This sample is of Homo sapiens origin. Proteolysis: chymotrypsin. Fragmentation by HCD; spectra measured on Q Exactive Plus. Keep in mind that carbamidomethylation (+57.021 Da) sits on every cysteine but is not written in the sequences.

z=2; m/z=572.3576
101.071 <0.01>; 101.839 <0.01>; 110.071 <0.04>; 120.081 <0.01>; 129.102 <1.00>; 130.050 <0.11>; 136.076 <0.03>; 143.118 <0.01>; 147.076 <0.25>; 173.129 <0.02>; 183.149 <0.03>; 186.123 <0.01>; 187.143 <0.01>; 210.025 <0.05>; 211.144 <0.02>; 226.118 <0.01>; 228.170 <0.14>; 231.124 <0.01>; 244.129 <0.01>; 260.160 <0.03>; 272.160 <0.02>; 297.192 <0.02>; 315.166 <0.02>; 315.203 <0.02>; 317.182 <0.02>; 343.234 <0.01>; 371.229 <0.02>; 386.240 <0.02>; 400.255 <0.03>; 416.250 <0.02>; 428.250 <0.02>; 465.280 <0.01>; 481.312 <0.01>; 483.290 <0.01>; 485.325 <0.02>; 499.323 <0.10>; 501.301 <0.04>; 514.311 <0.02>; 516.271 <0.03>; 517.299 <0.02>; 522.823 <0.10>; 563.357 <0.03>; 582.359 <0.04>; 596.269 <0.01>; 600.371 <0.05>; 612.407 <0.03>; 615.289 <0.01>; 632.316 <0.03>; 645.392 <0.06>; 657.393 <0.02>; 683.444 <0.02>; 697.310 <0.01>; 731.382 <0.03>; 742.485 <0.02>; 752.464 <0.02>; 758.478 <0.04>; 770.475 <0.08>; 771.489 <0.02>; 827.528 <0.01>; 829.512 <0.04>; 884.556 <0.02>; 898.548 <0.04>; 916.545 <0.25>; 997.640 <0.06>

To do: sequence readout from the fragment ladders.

The precursor, m/z 572.3576 with charge state 2+, has neutral mass 1142.701 Da.

y series, read from the C-terminus, starting from water plus a proton (19.018):
y1 147.076: +128.058 = Q
y2 260.160: +113.084 = L/I
y3 317.182: +57.022 = G
y4 416.250: +99.068 = V
y5 517.299: +101.049 = T
y6 645.392: +128.093 = K
y7 758.478: +113.086 = L/I
y8 829.512: +71.034 = A
y9 916.545: +87.033 = S
What is left from the last y ion to MH+: 227.16 = a mass that would fit K + V

The b series is read from the N-terminus and starts from a proton (1.007):
b2 228.170: +227.163 = a mass that would fit K + V
b3 315.203: +87.033 = S
b4 386.240: +71.037 = A
b5 499.323: +113.083 = L/I
b ion 827.528: +328.205 = a stretch that the mass alone does not identify
b ion 884.556: +57.028 = G
b ion 997.640: +113.084 = L/I
MH+ minus water minus the last b ion: 128.06 = Q

So far the sequence reads <227.163>SALKTVGLQ, with masses in place of the unread parts. L = Leu or Ile.

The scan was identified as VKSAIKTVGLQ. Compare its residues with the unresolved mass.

- VK: calculated 227.163, observed 227.163
The whole peptide comes to 1142.702 Da, against 1142.701 measured.

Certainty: 99%
Peak assignments: 916.545 (y9) | 147.076 (y1) | 228.170 (b2) | 130.050 (y1-NH3) | 499.323 (b5) | 522.823 (y10^2) | 645.392 (y6) | 997.640 (b10) | 758.478 (y7) | 829.512 (y8) | 563.357 (prec-H2O^2) | 260.160 (y2) | 400.255 (internal KSAI) | 315.203 (b3) | 386.240 (b4) | 272.160 (internal SAI) | 211.144 (b2-NH3) | 517.299 (y5) | 317.182 (y3) | 884.556 (b9) | 297.192 (b3-H2O) | 371.229 (y7-NH3^2) | 416.250 (y4) | 514.311 (y10-NH3^2) | 827.528 (b8) | 101.071 (immonium Q) | 481.312 (b5-H2O) | 343.234 (internal IKT)